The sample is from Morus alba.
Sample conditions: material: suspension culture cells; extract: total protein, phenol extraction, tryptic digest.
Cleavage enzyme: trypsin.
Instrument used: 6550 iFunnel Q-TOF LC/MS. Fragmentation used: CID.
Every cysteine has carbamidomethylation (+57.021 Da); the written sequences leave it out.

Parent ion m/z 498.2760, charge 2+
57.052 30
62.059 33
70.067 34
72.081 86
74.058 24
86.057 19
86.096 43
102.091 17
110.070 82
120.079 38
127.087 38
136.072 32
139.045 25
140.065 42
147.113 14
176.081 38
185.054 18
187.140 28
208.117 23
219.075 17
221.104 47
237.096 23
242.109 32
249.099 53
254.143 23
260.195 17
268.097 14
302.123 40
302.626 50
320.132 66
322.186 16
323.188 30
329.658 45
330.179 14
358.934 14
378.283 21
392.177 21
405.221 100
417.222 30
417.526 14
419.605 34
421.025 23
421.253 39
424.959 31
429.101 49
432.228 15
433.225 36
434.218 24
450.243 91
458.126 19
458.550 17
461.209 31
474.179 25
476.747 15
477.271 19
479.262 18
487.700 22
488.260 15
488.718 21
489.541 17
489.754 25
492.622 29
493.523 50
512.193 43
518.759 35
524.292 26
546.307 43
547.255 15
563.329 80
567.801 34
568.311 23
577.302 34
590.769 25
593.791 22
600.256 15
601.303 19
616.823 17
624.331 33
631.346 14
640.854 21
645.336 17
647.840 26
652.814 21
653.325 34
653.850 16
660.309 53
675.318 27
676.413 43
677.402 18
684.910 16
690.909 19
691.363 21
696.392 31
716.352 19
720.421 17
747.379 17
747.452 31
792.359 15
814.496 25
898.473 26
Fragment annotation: 322.186 y2 +FR; 450.243 y3 +Q; 563.329 y4 +I; 676.413 y5 +I; 747.452 y6 +A; 249.099 b2 +[Gln->pyro-Glu]-QH; 320.132 b3 +A; 433.225 b4 +I; 546.307 b5 +I; 302.123 b3-H2O; 221.104 a2; 405.221 a4; 489.754 p-NH3^2+; 86.096 Imm-L/I; 110.070 Imm-H; 120.079 Imm-F
Suggested sequence: [Gln->pyro-Glu]-QHAIIQFR (confidence 98%)
Modified residues: cyclisation to pyroglutamate on the N-terminus; Mass error: +2.6 ppm; Backbone bonds with an ion: 5 of 7; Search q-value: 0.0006; Protein match: FHA domain-containing protein DDL (L484_017800, W9QXP5); Residues the ladder does not order: Q1-H2, F7-R8